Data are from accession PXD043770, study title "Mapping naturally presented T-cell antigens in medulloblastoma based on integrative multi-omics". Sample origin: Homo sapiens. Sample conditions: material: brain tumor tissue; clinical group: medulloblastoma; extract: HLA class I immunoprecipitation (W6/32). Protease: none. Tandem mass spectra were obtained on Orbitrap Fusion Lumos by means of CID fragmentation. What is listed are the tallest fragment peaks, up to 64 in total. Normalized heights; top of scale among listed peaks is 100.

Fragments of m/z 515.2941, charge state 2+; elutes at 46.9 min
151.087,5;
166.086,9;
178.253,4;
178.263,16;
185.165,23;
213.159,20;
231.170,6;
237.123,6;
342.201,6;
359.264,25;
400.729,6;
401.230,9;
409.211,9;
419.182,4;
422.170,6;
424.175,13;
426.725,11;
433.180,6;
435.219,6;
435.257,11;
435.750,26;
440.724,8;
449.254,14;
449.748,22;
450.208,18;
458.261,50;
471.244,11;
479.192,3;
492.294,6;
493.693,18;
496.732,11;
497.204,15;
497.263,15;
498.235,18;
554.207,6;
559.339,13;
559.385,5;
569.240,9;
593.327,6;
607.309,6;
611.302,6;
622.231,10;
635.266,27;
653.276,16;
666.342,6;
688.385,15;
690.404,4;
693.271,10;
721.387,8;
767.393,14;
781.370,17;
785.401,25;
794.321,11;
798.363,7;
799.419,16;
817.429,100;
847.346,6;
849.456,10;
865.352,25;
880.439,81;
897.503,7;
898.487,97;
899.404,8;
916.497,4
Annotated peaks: 559.339 [y5], 688.385 [y6], 817.429 [y7], 916.497 [y8], 213.159 [b2], 342.201 [b3], 471.244 [b4], 785.401 [b7], 898.487 [b8], 449.748 [b8++], 799.419 [y7-H2O], 767.393 [b7-H2O], 185.165 [a2]
Best hit: IVEEGKEIL, 0.99
Calculated monoisotopic mass: 1028.5754 Da | Share of listed intensity explained: 36% | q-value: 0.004 | Residues whose order the peaks leave open: G5-E7